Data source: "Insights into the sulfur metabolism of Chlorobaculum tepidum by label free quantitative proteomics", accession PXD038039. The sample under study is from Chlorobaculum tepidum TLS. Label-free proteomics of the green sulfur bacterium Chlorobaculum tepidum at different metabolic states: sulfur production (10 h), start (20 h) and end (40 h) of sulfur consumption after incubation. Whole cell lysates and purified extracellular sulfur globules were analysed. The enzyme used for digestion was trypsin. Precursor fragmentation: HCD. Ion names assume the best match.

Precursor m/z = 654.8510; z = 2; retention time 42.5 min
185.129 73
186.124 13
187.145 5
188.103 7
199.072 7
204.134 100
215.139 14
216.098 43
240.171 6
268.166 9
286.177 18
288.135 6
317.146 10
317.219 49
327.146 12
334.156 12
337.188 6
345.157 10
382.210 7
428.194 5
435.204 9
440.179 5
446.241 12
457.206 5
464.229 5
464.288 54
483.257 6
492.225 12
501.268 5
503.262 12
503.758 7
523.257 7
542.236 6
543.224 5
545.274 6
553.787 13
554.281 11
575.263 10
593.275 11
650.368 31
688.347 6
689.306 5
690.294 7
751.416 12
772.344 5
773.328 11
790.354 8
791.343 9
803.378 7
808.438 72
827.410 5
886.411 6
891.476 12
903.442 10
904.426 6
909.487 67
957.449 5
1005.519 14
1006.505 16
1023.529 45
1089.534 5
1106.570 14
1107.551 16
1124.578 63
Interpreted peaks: 204.134 (y2 +GK) | 317.219 (y3 +I) | 464.288 (y4 +F) | 650.368 (y5 +W) | 751.416 (y6 +T) | 808.438 (y7 +G) | 909.487 (y8 +T) | 1023.529 (y9 +N) | 1124.578 (y10 +T) | 185.129 (b2 +AL) | 286.177 (b3 +T) | 501.268 (b5 +NT) | 186.124 (y2-H2O) | 891.476 (y8-H2O) | 446.241 (y8-H2O++) | 1005.519 (y9-H2O) | 1006.505 (y9-NH3) | 503.262 (y9-H2O++) | 503.758 (y9-NH3++) | 1106.570 (y10-H2O) | 1107.551 (y10-NH3) | 553.787 (y10-H2O++) | 554.281 (y10-NH3++) | 268.166 (b3-H2O) | 382.210 (b4-H2O) | 483.257 (b5-H2O) | 827.410 (b8-H2O) | 187.145 (int(LT-CO)) | 188.103 (int(TN-CO)) | 215.139 (int(LT)) | 216.098 (int(TN)) | 288.135 (int(TW)) | 317.146 (int(TNT)) | 327.146 (int(GTW-H2O)) | 334.156 (int(WF)) | 345.157 (int(GTW)) | 435.204 (int(TWF)) | 492.225 (int(GTWF))
ID: ALTNTGTWFIGK
Certainty: 99%
Formula: C61H93N15O17
Theoretical neutral mass: 1307.6874 Da
Precursor error: +0.0 ppm
Share of listed intensity explained: 84%
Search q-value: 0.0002
Protein match: Helicase HerA central domain-containing protein (CT1094, Q8KDF6)
Location: 380-391